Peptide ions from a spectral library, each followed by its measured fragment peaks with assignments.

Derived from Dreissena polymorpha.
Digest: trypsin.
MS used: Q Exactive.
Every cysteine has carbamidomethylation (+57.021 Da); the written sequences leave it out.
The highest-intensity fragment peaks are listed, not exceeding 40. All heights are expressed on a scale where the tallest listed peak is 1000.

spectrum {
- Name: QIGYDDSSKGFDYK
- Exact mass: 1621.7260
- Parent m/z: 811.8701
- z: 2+
> 129.0660, 282
> 129.1022, 831 [y1-H2O+]
> 130.0862, 205 [y1-NH3+]
> 136.0756, 1000 [imm Y]
> 147.1125, 401 [y1+]
> 169.1334, 126
> 175.1182, 149
> 193.0973, 291 [int(GY-CO)]
> 196.1441, 419
> 197.1284, 478
> 213.8447, 123
> 214.1549, 986 [a2+]
> 221.0918, 99 [int(GY)]
> 224.1384, 149 [b2-H2O+]
> 225.1224, 160 [b2-NH3+]
> 242.1500, 188 [b2+]
> 292.1639, 110 [y2-H2O+]
> 299.1698, 97 [b3+]
> 310.1757, 829 [y2+]
> 336.1182, 141 [int(GYD)]
> 417.2108, 194
> 425.2014, 117 [y3+]
> 559.2502, 130 [b5-H2O+]
> 622.2787, 120
> 629.2919, 422 [y5+]
> 737.3077, 108
> 757.3804, 141 [y6+]
> 802.8642, 269 [p-H2O++]
> 803.3549, 288 [p-NH3++]
> 826.3959, 104 [y7-H2O+]
> 844.4158, 146 [y7+]
> 931.4523, 257 [y8+]
> 933.4579, 100
> 1046.4824, 234 [y9+]
> 1072.4254, 177
> 1121.5786, 102
> 1161.5070, 318 [y10+]
> 1295.5607, 109 [b12-H2O+]
> 1296.5281, 225 [b12-NH3+]
> 1381.5922, 527 [y12+]
}
Est. probability: 0.99

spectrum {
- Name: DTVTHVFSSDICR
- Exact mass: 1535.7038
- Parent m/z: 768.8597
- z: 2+
> 110.0717, 314 [imm H]
> 129.1025, 185
> 136.0758, 98
> 175.1191, 242 [y1+]
> 183.1496, 68
> 197.1293, 80
> 199.0717, 74 [b2-H2O+]
> 201.1230, 100 [int(TV)]
> 209.1392, 99 [int(HV-CO)]
> 214.1547, 103
> 216.0983, 213
> 217.0816, 116 [b2+]
> 237.1348, 101 [int(HV)]
> 239.1140, 176 [int(TH)]
> 298.1397, 154 [b3-H2O+]
> 318.1217, 68 [y2-NH3+]
> 338.1792, 116
> 448.2339, 269 [y3+]
> 526.2624, 108 [a5+]
> 536.2455, 161 [b5-H2O+]
> 554.2576, 219 [b5+]
> 560.7661, 139 [y9++]
> 611.2864, 89 [y10++]
> 653.3246, 133 [b6+]
> 668.8474, 124
> 726.3571, 100
> 737.3264, 254 [y6+]
> 763.4075, 76
> 785.4052, 162
> 786.4059, 201
> 822.3879, 121
> 822.7228, 181
> 823.0571, 88
> 860.4643, 255
> 884.3939, 1000 [y7+]
> 942.7607, 88
> 980.4559, 86
> 983.4623, 665 [y8+]
> 1120.5214, 294 [y9+]
> 1221.5684, 194 [y10+]
}
Est. probability: 0.99

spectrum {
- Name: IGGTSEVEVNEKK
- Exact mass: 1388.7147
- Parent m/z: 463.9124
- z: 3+
> 102.0554, 181 [imm E]
> 110.0717, 320
> 120.0810, 166
> 129.1024, 1000 [y1-H2O+]
> 130.0867, 264 [y1-NH3+]
> 136.0757, 879
> 147.1126, 364 [y1+]
> 170.0921, 145
> 171.1126, 129 [b2+]
> 175.1189, 319
> 189.0869, 127
> 199.1805, 628
> 213.3460, 164
> 216.0977, 131 [int(GGT)]
> 217.0813, 149
> 227.1747, 144
> 240.1325, 126
> 275.2070, 207 [y2+]
> 332.1613, 145
> 351.2122, 442
> 359.0284, 302
> 360.0290, 694
> 361.0264, 419
> 406.2268, 126
> 423.7033, 121
> 430.0889, 252
> 431.0855, 279
> 501.2728, 135
> 518.2923, 162 [y4+]
> 613.3322, 139
> 617.3608, 194 [y5+]
> 663.3125, 425
> 689.4021, 125
> 699.3494, 137
> 700.3278, 150
> 701.4210, 515
> 746.4034, 405 [y6+]
> 845.4768, 342 [y7+]
> 974.5076, 168 [y8+]
> 1061.5430, 133 [y9+]
}
Est. probability: 0.99